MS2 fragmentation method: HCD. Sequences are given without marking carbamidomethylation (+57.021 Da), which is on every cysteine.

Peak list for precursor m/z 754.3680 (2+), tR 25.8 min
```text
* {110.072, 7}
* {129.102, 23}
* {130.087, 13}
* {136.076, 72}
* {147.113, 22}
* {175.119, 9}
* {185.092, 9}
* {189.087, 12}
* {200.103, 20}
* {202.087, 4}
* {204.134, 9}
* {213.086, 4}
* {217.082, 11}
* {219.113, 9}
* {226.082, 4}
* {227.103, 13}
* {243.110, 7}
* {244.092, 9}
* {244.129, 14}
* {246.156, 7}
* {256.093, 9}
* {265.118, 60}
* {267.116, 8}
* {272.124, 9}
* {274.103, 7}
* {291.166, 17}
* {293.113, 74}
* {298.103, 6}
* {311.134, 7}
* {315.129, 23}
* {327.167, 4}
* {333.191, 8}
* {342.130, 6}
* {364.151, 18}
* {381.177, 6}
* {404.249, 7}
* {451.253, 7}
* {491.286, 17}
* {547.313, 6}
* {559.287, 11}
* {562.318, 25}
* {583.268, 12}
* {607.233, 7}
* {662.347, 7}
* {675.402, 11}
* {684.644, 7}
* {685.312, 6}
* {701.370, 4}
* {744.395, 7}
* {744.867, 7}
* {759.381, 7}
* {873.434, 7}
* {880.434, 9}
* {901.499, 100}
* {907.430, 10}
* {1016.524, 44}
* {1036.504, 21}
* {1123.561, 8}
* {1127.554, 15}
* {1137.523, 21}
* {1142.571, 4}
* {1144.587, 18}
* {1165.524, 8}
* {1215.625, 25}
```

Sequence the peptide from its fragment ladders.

Taking the precursor at m/z 754.3680 with its charge of 2+, we get a neutral mass of 1506.721 Da.

y series (read from the C-terminus; start 19.018, water plus a proton):
y1 147.113: +128.095 = K
y2 204.134: +57.021 = G
y3 291.166: +87.032 = S
y4 404.249: +113.083 = L/I
y5 491.286: +87.037 = S
y6 562.318: +71.032 = A
y7 675.402: +113.084 = L/I
y9 901.499: +226.097 = a gap that fits E + P (order open)
y10 1016.524: +115.025 = D
y11 1144.587: +128.063 = Q
y12 1215.625: +71.038 = A
What remains between the final y ion and the whole peptide (MH+)? 292.10 = a gap that fits E + Y (order open)

b series from the N-terminal end, starting value H+ (1.007):
b2 293.113: +292.106 = a gap that fits E + Y (order open)
b3 364.151: +71.038 = A
b5 607.233: +243.082 = a gap that fits D + Q, or E + N, or G + W (order open)

So far the sequence reads {292.106}AQD{226.097}LASLSGK, with masses in place of the unread parts. Mass does not tell L from I, so L stands for either.

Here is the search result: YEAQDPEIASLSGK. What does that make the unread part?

292.106: YE, 292.106 by calculation
226.097: PE, 226.095 by calculation
Its calculated mass is 1506.720 Da, and the precursor gives 1506.721.

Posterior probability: 0.99
Assigned peaks: 901.50 -> y9, 293.11 -> b2, 136.08 -> imm. Y, 265.12 -> a2, 1016.52 -> y10, 562.32 -> y6, 1215.63 -> y12, 315.13 -> internal-AQD, 129.10 -> y1-H2O, 147.11 -> y1, 200.10 -> internal-AQ, 364.15 -> b3, 1144.59 -> y11, 491.29 -> y5, 291.17 -> y3, 1127.55 -> y11-NH3, 130.09 -> y1-NH3, 227.10 -> internal-PE, 675.40 -> y7, 185.09 -> internal-DP-CO, 244.09 -> internal-QD, 204.13 -> y2, 404.25 -> y4, 607.23 -> b5, 451.25 -> y9^2, 342.13 -> internal-DPE, 213.09 -> internal-DP